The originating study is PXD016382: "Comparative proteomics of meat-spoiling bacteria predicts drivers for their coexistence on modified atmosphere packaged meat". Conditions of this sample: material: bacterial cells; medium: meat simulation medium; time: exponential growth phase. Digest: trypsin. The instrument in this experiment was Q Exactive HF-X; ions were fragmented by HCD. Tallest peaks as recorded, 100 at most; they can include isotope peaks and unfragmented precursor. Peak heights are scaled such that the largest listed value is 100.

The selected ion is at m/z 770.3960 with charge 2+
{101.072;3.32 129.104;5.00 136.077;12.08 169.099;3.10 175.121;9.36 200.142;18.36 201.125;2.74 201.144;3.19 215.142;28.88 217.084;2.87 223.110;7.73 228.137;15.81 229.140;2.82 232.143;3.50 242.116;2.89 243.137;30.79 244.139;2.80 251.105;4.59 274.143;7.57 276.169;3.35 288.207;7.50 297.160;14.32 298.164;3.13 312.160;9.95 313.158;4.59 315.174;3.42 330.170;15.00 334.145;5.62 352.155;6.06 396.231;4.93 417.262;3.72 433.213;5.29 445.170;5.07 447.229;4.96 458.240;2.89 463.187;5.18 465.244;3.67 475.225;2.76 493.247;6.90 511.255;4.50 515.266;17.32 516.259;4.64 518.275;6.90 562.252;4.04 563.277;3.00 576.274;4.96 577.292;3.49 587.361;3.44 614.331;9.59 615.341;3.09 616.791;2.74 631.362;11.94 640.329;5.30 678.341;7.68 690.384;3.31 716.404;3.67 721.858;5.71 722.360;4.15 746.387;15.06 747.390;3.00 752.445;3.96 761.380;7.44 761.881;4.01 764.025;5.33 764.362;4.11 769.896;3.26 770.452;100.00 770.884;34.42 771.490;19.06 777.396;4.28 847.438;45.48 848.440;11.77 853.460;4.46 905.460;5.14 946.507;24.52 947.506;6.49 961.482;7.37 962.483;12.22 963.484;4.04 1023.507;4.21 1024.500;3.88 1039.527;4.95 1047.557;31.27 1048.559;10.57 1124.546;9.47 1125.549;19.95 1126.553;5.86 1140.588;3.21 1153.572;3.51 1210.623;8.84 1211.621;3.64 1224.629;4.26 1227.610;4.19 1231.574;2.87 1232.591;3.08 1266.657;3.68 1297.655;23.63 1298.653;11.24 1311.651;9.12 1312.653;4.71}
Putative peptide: IESYTVTDLNQTR
ID confidence: 99%
Could also be: none
Modifications: none
Calculated mass: 1538.7577 Da
Mass error: +12.8 ppm
Intensity explained: 48%
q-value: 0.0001
Measured neutral mass: 1538.777 Da
Order not fixed by the main ion series: I1-E2, N10-Q11
Peak annotations:
- y1 +R, 175.121
- y2 +T, 276.169
- y4 +NQ, 518.275
- y5 +L, 631.362
- y6 +D, 746.387
- y7 +T, 847.438
- y8 +V, 946.507
- y9 +T, 1047.557
- y10 +Y, 1210.623
- y11 +S, 1297.655
- b2 +IE, 243.137
- b3 +S, 330.170
- y5-NH3, 614.331
- y8-NH3++, 465.244
- y11-H2O++, 640.329
- b3-H2O, 312.160
- b4-H2O, 475.225
- b5-H2O, 576.274
- a2, 215.142
- int. LN-CO, 200.142
- int. TV, 201.125
- int. ES, 217.084
- int. SY-CO, 223.110
- int. LN, 228.137
- int. SY, 251.105
- int. SYT-H2O, 334.145
- int. SYT, 352.155
- imm(Q), 101.072
- imm(Y), 136.077
- int. LN-CO iso1, 201.144
- int. LN iso1, 229.140
- b2 iso1, 244.139
- y6 iso1, 747.390
- y7 iso1, 848.440
- y8 iso1, 947.506
- y9 iso1, 1048.559
- y10 iso1, 1211.621
- y11 iso1, 1298.653